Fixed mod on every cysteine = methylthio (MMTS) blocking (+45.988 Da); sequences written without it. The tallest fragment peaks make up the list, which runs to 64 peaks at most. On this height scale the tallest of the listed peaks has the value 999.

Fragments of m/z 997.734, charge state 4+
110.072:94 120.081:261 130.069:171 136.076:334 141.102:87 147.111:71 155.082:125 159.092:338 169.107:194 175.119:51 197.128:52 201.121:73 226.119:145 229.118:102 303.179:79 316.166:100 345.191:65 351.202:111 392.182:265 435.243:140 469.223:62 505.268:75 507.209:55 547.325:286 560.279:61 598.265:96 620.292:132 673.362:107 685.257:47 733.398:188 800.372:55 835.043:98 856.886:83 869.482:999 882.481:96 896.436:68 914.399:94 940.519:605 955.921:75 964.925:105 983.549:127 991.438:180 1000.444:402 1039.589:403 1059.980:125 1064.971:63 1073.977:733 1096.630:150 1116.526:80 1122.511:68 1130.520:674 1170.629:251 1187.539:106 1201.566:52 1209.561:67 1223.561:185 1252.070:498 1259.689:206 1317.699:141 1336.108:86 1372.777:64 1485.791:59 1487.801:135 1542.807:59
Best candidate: SLMHEFTSDQQTHGIDTAFLWGPAFMVAPVLQEGAR (0.99)
Modified residues: none | Chemical formula: C179H267N47O53S2 | Monoisotopic mass: 3986.9084 Da | Intensity explained: 69% | Source protein: Uncharacterized protein (SIIL, A0A8V0XVU3) | Stretches of unproven order: S1-L2, M3-H4, F6-I15, P23-A24, P29-V30, Q32-E33, G34-A35
Assigned peaks: 869.482 -> y8; 1073.977 -> b19^2; 1130.520 -> b20^2; 940.519 -> y9; 1252.070 -> b22^2; 1039.589 -> y10; 1000.444 -> b18^2; 159.092 -> immonium W; 120.081 -> immonium F; 1170.629 -> y11; 1223.561 -> b21^2; 991.438 -> b18-18^2; 226.119 -> internal-GPA; 1317.699 -> y12; 435.243 -> y8^2; 155.082 -> internal-GP; 673.362 -> y6; 964.925 -> b17^2; 229.118 -> internal-ID; 316.166 -> internal-PAF; 835.043 -> b22^3; 598.265 -> b5; 110.072 -> immonium H; 914.399 -> b16^2; 1336.108 -> b24^2; 856.886 -> b15^2; 303.179 -> y3; 955.921 -> b17-18^2; 201.121 -> b2; 1064.971 -> b19-18^2; 469.223 -> b4; 560.279 -> y5; 1485.791 -> y14; 1542.807 -> y15; 197.128 -> internal-PV; 175.119 -> y1

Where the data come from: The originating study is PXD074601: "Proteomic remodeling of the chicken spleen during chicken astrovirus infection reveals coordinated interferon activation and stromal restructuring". Taxonomy: Gallus gallus. The sample: strain: specific-pathogen-free White Leghorn; material: spleen; time: 4 days post-infection. The peptides result from digestion with trypsin. MS used: Q Exactive.